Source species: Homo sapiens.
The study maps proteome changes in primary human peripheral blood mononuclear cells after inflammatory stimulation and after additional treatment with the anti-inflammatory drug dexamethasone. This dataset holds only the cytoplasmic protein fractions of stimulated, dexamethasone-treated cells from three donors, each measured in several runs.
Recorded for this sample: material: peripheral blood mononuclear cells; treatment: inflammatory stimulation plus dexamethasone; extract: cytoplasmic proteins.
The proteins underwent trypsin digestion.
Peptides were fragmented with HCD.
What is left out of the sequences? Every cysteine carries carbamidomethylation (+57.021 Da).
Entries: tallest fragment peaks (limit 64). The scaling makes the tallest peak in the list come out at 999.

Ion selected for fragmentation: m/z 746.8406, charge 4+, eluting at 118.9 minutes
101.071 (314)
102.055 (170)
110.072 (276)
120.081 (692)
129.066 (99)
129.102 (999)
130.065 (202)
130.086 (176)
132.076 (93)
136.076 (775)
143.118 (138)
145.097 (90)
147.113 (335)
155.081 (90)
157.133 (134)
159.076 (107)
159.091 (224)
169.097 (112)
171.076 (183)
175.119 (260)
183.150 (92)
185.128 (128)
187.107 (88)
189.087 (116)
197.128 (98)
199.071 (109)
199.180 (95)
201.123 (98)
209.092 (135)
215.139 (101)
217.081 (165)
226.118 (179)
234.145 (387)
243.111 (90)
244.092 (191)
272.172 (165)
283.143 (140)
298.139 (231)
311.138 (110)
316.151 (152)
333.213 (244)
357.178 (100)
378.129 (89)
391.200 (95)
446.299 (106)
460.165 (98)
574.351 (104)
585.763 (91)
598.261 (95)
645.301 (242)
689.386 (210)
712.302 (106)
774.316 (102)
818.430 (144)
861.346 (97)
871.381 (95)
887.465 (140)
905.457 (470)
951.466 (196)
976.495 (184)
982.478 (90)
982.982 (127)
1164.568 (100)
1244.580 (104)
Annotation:
| m/z | ion |
|---|---|
| 147.113 | y1 |
| 234.145 | y2 |
| 333.213 | y3 |
| 446.299 | y4 |
| 574.351 | y5 |
| 689.386 | y6 |
| 818.430 | y7 |
| 905.457 | y8 |
| 976.495 | y9 |
| 1164.568 | y11 |
| 585.763 | b9²⁺ |
| 774.316 | b12²⁺ |
| 861.346 | b14²⁺ |
| 129.102 | y1-H2O |
| 130.086 | y1-NH3 |
| 215.139 | y4-NH3²⁺ |
| 226.118 | b2-NH3 |
| 171.076 | b3-NH3²⁺ |
| 159.076 | internal-AS |
| 169.097 | internal-SV-H2O |
| 187.107 | internal-SV |
| 189.087 | internal-ST |
| 199.071 | internal-SE-H2O |
| 217.081 | internal-SE |
| 244.092 | internal-DQ |
| 283.143 | internal-YF-CO |
| 311.138 | internal-YF |
| 357.178 | internal-DQI |
| 378.129 | internal-FDD |
| 460.165 | internal-SEDQ |
| 101.071 | Q immonium |
| 102.055 | E immonium |
| 120.081 | F immonium |
| 136.076 | Y immonium |
| 159.091 | W immonium |
Hits:
1) NKDDGKWYYFDDSSVSTASEDQIVSK (99%)
Monoisotopic mass: 2983.3359 Da
Error: -0.9 ppm
Share of listed intensity explained: 66%
Cleavages seen: 13 of 25
From protein: Ubiquitin carboxyl-terminal hydrolase 15 (USP15, Q9Y4E8)
Species: Homo sapiens
Observed mass: 2983.333 Da
Order not shown by the fragments: N1-Y9, F10-D12, S16-T17